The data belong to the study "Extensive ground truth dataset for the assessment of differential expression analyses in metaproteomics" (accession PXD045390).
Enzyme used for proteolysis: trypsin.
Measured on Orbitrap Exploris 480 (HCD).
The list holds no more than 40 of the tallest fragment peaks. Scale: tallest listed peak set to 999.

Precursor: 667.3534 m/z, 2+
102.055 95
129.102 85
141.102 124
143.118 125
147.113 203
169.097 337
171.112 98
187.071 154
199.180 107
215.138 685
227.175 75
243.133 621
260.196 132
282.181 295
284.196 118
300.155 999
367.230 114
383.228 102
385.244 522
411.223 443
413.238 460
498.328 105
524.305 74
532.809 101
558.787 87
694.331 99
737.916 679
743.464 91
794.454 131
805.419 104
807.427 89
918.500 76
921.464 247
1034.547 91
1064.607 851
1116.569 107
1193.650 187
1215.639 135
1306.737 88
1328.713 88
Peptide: EGLINLDFADVK
Estimated probability: 0.98
Modified residues: none; Formula: C60H96N14O20; Precursor error: -0.2 ppm; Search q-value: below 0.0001; Precursor neutral mass: 1332.692 Da; Stretches of unproven order: E1-G2, L6-V11
Ions assigned: y1+ +K (147.113), y7+ (807.427), y8+ +N (921.464), y9+ +I (1034.547), b2+ +EG (187.071), b3+ +L (300.155), b4+ +I (413.238), y1-H2O+ (129.102), a1+ (102.055), a4+ (385.244), int. GLI (284.196)